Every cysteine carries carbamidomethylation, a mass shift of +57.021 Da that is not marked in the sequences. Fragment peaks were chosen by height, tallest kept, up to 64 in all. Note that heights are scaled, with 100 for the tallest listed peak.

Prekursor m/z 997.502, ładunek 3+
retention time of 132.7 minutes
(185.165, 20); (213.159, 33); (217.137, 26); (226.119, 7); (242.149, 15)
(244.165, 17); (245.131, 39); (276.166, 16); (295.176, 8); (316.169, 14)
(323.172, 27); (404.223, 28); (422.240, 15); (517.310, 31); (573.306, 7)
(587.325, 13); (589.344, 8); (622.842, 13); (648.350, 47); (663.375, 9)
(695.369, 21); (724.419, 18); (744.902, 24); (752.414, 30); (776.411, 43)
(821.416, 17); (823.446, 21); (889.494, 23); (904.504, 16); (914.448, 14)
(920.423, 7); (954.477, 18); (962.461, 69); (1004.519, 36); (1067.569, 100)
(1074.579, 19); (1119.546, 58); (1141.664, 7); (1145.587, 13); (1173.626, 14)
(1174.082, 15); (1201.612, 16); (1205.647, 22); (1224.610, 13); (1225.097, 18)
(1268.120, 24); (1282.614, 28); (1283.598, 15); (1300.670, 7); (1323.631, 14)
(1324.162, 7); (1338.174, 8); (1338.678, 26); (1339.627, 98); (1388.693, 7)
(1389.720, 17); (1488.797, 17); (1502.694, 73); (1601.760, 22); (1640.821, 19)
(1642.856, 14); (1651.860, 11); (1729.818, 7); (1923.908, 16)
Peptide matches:
1. IMAPGLLHAYPPQVYGYDDLQMLQTR: 99%
PTMs: none
Theoretical neutral mass: 2989.4830 Da
Matched intensity: 65%
Bonds covered: 17 of 25
Taxon: Homo sapiens
Peak labels: 217.137 (a2), 226.119 (int. PQ), 242.149 (int. LQ), 245.131 (b2), 276.166 (y2), 316.169 (b3), 323.172 (int. PPQ), 404.223 (y3), 422.240 (int. PPQV), 517.310 (y4), 589.344 (int. PGLLHA), 648.350 (y5), 695.369 (b13^2), 744.902 (b14^2), 776.411 (y6), 889.494 (y7), 904.504 (b9), 962.461 (y16^2), 1004.519 (y8), 1067.569 (b10), 1119.546 (y9), 1282.614 (y10), 1338.174 (y23^2), 1339.627 (y11), 1389.720 (b13), 1488.797 (b14), 1502.694 (y12), 1601.760 (y13), 1651.860 (b15), 1729.818 (y14), 1923.908 (y16)

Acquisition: Organism: Homo sapiens. Sample details: material: cell lysate tryptic digest; method: 1D RP UHPLC-MS/MS, 180 min gradient. Note that fragmentation was by HCD.